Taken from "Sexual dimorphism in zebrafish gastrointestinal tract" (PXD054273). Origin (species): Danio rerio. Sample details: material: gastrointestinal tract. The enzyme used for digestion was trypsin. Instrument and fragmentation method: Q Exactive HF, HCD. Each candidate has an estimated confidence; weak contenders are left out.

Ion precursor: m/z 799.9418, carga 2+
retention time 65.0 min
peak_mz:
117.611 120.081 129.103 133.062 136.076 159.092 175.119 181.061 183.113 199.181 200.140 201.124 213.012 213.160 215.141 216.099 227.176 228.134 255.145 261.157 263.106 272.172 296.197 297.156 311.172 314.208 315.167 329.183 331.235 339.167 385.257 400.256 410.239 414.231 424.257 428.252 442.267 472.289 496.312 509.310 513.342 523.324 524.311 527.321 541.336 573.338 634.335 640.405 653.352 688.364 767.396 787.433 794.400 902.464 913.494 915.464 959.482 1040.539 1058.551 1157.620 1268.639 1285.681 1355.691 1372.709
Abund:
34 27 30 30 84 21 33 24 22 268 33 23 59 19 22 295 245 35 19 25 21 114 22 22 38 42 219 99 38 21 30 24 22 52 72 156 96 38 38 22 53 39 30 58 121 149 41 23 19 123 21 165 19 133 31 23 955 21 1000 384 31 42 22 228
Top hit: ILSQVVGDVDTSLPR (prob. 0.99)
PTMs: none | Elemental formula: C69H119N19O24 | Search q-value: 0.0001 | Species: Danio rerio | Stretches of unproven order: none
Fragment assignments: 175.119 y1+, 272.172 y2+, 385.257 y3+, 472.289 y4+, 573.338 y5+, 688.364 y6+, 787.433 y7+, 902.464 y8+, 959.482 y9+, 1058.551 y10+, 1157.620 y11+, 1285.681 y12+, 1372.709 y13+, 227.176 b2+, 314.208 b3+, 442.267 b4+, 541.336 b5+, 640.405 b6+, 255.145 y2-NH3+, 1040.539 y10-H2O+, 634.335 y12-H2O++, 1355.691 y13-NH3+, 296.197 b3-H2O+, 424.257 b4-H2O+, 523.324 b5-H2O+, 524.311 b5-NH3+, 199.181 a2+, 513.342 a5+, 183.113 internal LS-H2O, 200.140 internal QV-CO, 201.124 internal LS, 216.099 internal SQ, 228.134 internal QV, 297.156 internal SQV-H2O, 311.172 internal LSQ-H2O, 315.167 internal SQV, 329.183 internal LSQ, 428.252 internal LSQV